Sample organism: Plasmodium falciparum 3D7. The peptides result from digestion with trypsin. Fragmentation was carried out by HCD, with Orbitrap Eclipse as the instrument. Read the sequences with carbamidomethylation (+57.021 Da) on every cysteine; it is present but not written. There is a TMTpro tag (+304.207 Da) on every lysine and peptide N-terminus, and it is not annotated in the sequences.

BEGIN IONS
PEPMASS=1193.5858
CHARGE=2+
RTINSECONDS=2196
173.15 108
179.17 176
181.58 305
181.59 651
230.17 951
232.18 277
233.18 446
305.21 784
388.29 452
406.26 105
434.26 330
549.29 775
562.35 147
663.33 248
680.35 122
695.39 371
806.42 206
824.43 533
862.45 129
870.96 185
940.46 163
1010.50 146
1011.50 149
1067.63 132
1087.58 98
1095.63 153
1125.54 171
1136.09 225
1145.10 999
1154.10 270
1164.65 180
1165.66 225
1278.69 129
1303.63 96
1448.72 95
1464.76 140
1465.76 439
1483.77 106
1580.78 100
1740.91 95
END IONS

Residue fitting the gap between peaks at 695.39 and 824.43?
The match is glutamate (E): gap 129.04, residue mass 129.04.

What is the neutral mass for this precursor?
A neutral mass of 2385.157 Da follows from (m/z − 1.00728) × 2.

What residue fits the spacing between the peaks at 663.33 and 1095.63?
The gap equals 432.30 and corresponds to lysine (K) with a TMTpro tag, which has a residue mass of 432.30.

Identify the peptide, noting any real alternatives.
EDNKS[Phospho]NADEKED
Conf.: 99%
Alternative assignments: n/a

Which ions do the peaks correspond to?
ion	m/z
y3	695.39
y4	824.43
y6	1010.50
b1	434.26
b2	549.29
b3	663.33
b4	1095.63
y4-H2O	806.42
b5-H3PO4	1164.65
b6-H3PO4	1278.69
b8-H3PO4	1464.76
a1	406.26
a4	1067.63
intact tag	305.21
y6+i	1011.50
b5-H3PO4+i	1165.66